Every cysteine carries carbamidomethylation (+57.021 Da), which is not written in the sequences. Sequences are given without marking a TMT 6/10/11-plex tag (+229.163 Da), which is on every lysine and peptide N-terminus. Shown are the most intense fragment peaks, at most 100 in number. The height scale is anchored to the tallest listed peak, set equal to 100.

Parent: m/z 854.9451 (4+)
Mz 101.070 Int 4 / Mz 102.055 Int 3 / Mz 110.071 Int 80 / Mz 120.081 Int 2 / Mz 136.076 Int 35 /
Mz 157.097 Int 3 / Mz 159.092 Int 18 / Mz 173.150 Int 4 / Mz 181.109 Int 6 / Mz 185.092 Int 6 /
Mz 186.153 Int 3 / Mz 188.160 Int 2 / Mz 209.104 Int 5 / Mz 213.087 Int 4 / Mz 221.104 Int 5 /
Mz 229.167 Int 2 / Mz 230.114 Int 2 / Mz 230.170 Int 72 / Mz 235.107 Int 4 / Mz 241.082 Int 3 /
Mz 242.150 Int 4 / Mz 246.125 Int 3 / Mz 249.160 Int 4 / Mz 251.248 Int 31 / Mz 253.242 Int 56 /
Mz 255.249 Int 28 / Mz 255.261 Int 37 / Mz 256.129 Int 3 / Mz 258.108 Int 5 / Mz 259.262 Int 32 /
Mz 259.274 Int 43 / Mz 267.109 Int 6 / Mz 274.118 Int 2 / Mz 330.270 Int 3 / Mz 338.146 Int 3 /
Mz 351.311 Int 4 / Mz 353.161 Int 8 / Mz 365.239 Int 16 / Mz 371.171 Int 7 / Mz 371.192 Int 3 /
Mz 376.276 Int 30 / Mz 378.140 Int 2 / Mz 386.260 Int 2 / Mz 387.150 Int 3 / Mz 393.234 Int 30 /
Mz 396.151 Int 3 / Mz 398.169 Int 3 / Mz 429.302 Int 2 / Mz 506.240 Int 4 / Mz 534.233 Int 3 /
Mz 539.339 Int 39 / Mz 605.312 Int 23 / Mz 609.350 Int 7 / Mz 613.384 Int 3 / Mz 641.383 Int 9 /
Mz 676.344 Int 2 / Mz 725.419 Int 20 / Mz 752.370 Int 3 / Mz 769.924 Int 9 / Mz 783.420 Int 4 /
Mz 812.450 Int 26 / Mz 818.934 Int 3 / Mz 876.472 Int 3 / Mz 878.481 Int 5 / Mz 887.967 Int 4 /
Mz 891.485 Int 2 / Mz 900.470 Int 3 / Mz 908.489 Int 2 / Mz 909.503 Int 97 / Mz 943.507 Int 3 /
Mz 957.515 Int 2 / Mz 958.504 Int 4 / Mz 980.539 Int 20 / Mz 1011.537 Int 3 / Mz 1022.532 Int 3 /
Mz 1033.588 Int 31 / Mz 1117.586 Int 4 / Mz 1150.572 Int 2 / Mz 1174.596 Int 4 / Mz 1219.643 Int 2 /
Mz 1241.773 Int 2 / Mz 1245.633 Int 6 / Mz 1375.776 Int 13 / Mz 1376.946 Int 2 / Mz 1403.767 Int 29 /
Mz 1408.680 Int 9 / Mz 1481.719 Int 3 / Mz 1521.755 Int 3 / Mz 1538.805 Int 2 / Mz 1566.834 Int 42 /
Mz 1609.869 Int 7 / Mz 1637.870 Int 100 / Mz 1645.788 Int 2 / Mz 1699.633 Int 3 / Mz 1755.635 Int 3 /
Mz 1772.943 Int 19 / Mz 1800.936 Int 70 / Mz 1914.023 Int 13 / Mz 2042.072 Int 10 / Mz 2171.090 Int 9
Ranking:
  YPDAKPSWYAYIQEEHAPSWYK: confident
PTMs: only the fixed ones
Chemical formula: C155[13C]12H233N32[15N]3O42
Calculated mass: 3415.7486 Da
Error: +0.8 ppm
Explained intensity: 71%
Bond coverage: 17 of 21
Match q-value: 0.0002
Order not shown by the fragments: P2-D3, K5-S7
Fragment matches: 101.070: imm(Q), 102.055: imm(E), 110.071: imm(H), 136.076: imm(Y), 157.097: PS-CO internal, 159.092: imm(W), 181.109: HA-CO internal, 185.092: PS internal, 209.104: HA internal, 213.087: PD internal, 230.114: QE-CO internal, 230.170: cleaved tag, 235.107: YA internal, 242.150: IQ internal, 246.125: SW-CO internal, 256.129: APS internal, 258.108: QE internal, 267.109: EH internal, 274.118: SW internal, 338.146: EHA internal, 353.161: PSW-H2O internal, 365.239: a(1)+, 371.171: PSW internal, 371.192: IQE internal, 376.276: y(1)+, 378.140: EEH-H2O internal, 387.150: QEE internal, 393.234: b(1)+, 396.151: EEH internal, 398.169: YAY internal, 429.302: AK internal, 534.233: PSWY internal, 539.339: y(2)+, 605.312: b(3)+, 609.350: b(7)++, 613.384: AKPS internal, 641.383: PDAK internal, 676.344: b(4)+, 725.419: y(3)+, 752.370: y(10)++, 812.450: y(4)+, 891.485: y(5)-H2O+, 909.503: y(5)+, 957.515: b(12)++, 980.539: y(6)+, 1117.586: y(7)+, 1150.572: b(15)++, 1245.633: b(17)-H2O++, 1375.776: a(8)+, 1403.767: b(8)+, 1566.834: b(9)+, 1609.869: a(10)+, 1637.870: b(10)+, 1772.943: a(11)+, 1800.936: b(11)+, 1914.023: b(12)+, 2042.072: b(13)+

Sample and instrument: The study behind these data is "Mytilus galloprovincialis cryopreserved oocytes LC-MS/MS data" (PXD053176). The material is from Mytilus galloprovincialis. Sample details: material: oocytes; multiplexed conditions: seawater control, DMSO 1.5 M, ethylene glycol 1.5 M, each cryoprotectant with flash freezing or monitored slow freezing; fraction: 6. Proteins were cut into peptides with trypsin. Instrument used: LTQ Orbitrap Elite.